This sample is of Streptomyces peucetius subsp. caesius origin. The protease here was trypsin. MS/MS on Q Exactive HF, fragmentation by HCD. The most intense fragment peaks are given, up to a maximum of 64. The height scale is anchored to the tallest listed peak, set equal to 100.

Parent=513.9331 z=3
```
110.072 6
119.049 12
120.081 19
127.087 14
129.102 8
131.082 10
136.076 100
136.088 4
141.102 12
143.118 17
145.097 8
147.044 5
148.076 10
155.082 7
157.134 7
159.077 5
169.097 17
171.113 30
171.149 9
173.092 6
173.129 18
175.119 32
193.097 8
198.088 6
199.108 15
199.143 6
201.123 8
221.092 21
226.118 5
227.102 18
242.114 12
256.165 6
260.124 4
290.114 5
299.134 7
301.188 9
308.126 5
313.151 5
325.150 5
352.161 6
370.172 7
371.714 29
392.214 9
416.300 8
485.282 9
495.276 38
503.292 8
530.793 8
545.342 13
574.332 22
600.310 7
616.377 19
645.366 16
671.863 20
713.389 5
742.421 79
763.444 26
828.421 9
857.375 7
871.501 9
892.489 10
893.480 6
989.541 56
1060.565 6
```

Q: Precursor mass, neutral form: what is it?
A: Neutral mass: 1538.777 Da; formula: (m/z − 1.00728) × 3.

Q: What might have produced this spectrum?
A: YGSATAPEFAELKR
Assignment confidence: 99%

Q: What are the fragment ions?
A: immonium Y at 136.076; y(8) at 989.541; y(8)++ at 495.276; y(1) at 175.119; y(6) at 763.444; b(2) at 221.092; immonium F at 120.081; y(5) at 616.377; internal-PE at 227.102; internal-AP at 169.097; internal-PE-CO at 199.108; y(4) at 545.342; internal-AP-CO at 141.102; internal-SAT-H2O at 242.114; y(7) at 892.489; internal-SA-CO at 131.082; a(2) at 193.097; y(3) at 416.300; internal-AT-CO at 145.097; y(9)++ at 530.793; internal-AT-H2O at 155.082; internal-AT at 173.092; b(3)-H2O at 290.114; internal-SA at 159.077; b(3) at 308.126; internal-SAT at 260.124
Further peaks fit a co-eluting peptide: AVIPAAGLGTR [z=2] - b(2) at 171.113; y(5) at 503.292; y(6) at 574.332; y(7) at 645.366; y(8) at 742.421